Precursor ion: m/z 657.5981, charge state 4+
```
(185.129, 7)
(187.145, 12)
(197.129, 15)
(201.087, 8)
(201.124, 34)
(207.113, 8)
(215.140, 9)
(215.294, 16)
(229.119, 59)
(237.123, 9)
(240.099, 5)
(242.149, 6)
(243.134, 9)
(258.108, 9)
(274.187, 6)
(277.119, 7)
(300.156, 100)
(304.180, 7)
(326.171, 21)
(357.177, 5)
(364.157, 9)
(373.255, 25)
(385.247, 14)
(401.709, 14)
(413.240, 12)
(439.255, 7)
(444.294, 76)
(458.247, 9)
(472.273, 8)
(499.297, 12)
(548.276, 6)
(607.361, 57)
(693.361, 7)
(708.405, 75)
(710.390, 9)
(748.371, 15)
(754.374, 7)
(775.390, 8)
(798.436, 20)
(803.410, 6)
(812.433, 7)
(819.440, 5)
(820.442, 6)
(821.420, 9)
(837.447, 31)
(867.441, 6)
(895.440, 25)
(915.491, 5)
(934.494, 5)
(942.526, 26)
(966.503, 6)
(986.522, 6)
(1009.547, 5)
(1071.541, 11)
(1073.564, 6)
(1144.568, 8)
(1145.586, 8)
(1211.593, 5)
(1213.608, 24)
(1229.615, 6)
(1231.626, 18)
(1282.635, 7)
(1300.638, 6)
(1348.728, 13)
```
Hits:
#1 VEALPVELPEHIASASFETYAVVR - firm, 99%
Molecular formula: C120H187N29O37
Monoisotopic mass: 2626.3643 Da
Mass error: -0.4 ppm
Matched intensity: 62%
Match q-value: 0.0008
Observed mass: 2626.363 Da
Stretches of unproven order: V1-E2, P5-A13, S14-A15, S16-F17, V23-R24
Peak identities: b3 = 300.156, y4 = 444.294, y6 = 708.405, b2 = 229.119, y5 = 607.361, a2 = 201.124, y7 = 837.447, y3 = 373.255, internal-PVE = 326.171, internal-PV = 197.129, a4 = 385.247, b4 = 413.240, y9 = 1071.541, internal-EL-CO = 215.140, internal-EL = 243.134, internal-EA = 201.087, internal-FE = 277.119, y12-H2O = 1282.635, internal-LPVE = 439.255, y5++ = 304.180, internal-AL = 185.129, y2 = 274.187, y11 = 1229.615, y8-H2O = 966.503, y7-H2O = 819.440, y11-H2O = 1211.593

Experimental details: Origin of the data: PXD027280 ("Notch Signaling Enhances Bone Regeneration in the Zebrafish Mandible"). The biological material was derived from Danio rerio. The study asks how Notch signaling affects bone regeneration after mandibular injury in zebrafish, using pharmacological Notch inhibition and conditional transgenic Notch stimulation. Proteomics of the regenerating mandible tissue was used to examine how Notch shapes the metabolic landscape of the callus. Conditions of this sample: material: regenerating mandible tissue. Enzyme used for proteolysis: trypsin. MS instrument: Q Exactive HF. Fragment m/z values are singly charged equivalents where a charge could be assigned, and as recorded otherwise.